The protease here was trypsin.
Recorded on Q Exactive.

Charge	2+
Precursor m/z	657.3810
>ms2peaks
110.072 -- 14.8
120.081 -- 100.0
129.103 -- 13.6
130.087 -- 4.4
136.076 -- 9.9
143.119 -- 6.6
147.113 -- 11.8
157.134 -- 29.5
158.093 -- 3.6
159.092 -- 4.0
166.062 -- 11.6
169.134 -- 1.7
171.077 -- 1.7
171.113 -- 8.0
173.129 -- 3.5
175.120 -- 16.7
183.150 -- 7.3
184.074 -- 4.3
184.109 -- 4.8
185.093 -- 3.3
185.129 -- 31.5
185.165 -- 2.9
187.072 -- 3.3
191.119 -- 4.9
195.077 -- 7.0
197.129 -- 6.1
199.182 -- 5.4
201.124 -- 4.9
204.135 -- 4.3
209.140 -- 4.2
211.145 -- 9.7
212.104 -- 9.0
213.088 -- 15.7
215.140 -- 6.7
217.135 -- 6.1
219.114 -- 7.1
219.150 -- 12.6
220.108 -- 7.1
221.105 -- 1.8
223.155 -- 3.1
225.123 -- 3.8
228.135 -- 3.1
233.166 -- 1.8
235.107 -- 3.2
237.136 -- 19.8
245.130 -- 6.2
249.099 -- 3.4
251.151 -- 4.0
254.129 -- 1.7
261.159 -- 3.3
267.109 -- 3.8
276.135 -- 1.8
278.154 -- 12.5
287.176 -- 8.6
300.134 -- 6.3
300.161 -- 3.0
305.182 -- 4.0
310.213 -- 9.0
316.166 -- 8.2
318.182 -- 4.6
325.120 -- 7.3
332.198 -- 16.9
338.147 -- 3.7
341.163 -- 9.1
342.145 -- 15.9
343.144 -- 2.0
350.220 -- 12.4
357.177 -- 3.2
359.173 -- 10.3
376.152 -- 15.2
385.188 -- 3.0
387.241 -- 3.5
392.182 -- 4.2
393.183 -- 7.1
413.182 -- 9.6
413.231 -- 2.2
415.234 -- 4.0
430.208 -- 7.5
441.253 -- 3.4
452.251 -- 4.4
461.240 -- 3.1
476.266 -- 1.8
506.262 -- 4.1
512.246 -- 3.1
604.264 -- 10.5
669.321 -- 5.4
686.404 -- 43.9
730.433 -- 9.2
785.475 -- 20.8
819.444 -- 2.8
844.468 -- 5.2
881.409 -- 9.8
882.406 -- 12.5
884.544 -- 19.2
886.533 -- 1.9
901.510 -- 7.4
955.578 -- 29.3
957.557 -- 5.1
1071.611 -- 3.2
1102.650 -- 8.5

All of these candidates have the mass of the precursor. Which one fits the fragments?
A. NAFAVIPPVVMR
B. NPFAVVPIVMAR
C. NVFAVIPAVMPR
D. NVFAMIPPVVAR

Select B (NPFAVVPIVMAR). Matching the b and y ions to the spectrum gives 1 for A, 10 for B, 1 for C and 1 for D.

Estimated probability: 90%
Peak annotations: 120.08 [immonium F] | 158.09 [y1-NH3] | 175.12 [y1] | 184.11 [a2] | 195.08 [b2-NH3] | 212.10 [b2] | 310.21 [internal VPI] | 316.17 [internal PFA] | 318.18 [internal FAV] | 341.16 [b3-H2O] | 342.15 [b3-NH3] | 359.17 [b3] | 413.18 [b4-NH3] | 415.23 [internal PFAV] | 430.21 [b4] | 441.25 [internal PIVM] | 476.27 [y4] | 686.40 [y6] | 785.48 [y7] | 884.54 [y8] | 955.58 [y9] | 1102.65 [y10]